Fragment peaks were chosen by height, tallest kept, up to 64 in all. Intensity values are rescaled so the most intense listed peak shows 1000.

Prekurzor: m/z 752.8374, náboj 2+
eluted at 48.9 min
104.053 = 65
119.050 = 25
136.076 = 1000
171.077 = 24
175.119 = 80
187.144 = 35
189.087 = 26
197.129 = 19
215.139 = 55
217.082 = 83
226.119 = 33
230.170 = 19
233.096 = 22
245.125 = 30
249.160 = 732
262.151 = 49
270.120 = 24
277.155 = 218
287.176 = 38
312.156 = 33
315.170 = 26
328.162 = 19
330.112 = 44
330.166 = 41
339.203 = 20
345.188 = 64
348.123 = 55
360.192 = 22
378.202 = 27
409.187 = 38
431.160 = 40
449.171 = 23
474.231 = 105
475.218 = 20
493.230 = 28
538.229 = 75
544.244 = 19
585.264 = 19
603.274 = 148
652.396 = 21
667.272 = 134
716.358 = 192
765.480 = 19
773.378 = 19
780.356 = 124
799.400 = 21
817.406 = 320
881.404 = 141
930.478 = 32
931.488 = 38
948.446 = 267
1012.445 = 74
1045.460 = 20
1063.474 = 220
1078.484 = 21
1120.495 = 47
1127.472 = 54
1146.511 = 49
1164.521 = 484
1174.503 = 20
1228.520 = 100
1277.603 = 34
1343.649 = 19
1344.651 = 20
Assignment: YLTDMTLEEM(+15.99)SR, 0.50; YLTDMTIEEM(+15.99)SR, 0.15; YITDMTLEEM(+15.99)SR, 0.15; YITDMTIEEM(+15.99)SR, 0.15
Fragment ions (top candidate): 175.119: y1+, 262.151: y2+, 409.187: y3+, 538.229: y4+, 667.272: y5+, 780.356: y6+, 881.404: y7+, 1012.445: y8+, 1127.472: y9+, 1228.520: y10+, 277.155: b2+, 378.202: b3+, 493.230: b4+, 245.125: y2-NH3+, 345.188: y3-CH4SO+, 474.231: y4-CH4SO+, 603.274: y5-CH4SO+, 716.358: y6-CH4SO+, 817.406: y7-CH4SO+, 948.446: y8-CH4SO+, 1063.474: y9-CH4SO+, 1164.521: y10-CH4SO+, 1277.603: y11-CH4SO+, 360.192: b3-H2O+, 475.218: b4-H2O+, 1078.484: b9-H2O+, 249.160: a2+, 187.144: internal-LT-CO, 189.087: internal-TD-CO, 197.129: internal-LT-H2O, 215.139: internal-LT, 217.082: internal-TD, 233.096: internal-MT, 312.156: internal-LTD-H2O, 330.112: internal-TDM-H2O, 330.166: internal-LTD, 348.123: internal-TDM, 449.171: internal-TDMT, 104.053: immonium M, 136.076: immonium Y

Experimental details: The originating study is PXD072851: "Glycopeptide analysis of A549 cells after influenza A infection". Experimental condition: organism: Homo sapiens; influenza A virus; strain: A549; material: cells; fraction: F14. Cleavage enzyme: trypsin. Fragmentation technique: HCD.